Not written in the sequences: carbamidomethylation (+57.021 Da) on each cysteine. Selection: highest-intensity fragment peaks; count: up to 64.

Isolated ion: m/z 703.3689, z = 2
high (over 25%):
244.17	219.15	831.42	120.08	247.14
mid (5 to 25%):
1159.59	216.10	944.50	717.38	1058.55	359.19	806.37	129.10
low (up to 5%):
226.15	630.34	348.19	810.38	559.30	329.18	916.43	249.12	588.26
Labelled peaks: y2 +PK 244.17, y3 +D 359.19, y5 +TV 559.30, y6 +A 630.34, y7 +S 717.38, y8 +N 831.42, y9 +I 944.50, y10 +N 1058.55, y11 +T 1159.59, b2 +VF 247.14, b3 +T 348.19, y1-H2O 129.10, y2-H2O 226.15, a2 219.15, int TN 216.10, int FT 249.12, int TNI 329.18, F immonium 120.08
Leading candidate: VFTNINSATVDPK
Estimated probability: 0.99
Modified residues: none
Molecular formula: C62H100N16O21
Monoisotopic mass: 1404.7249 Da
Error: -1.2 ppm
Share of listed intensity explained: 97%
Backbone bonds with an ion: 9 of 12
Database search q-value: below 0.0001
Protein: dCTP deaminase (dcd, Q88NV4)
Location: 55-67
Protein's organism: Pseudomonas putida
Neutral mass: 1404.723 Da

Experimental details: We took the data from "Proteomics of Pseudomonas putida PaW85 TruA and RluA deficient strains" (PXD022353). The sample is from Pseudomonas putida KT2440. The sample: strain: PaW85 (KT2440 isogenic); material: whole cells; genotype: rluA deletion; medium: M9 glucose + casamino acids; time: mid-log phase. The peptides result from digestion with trypsin. The peptides were measured on LTQ Orbitrap XL.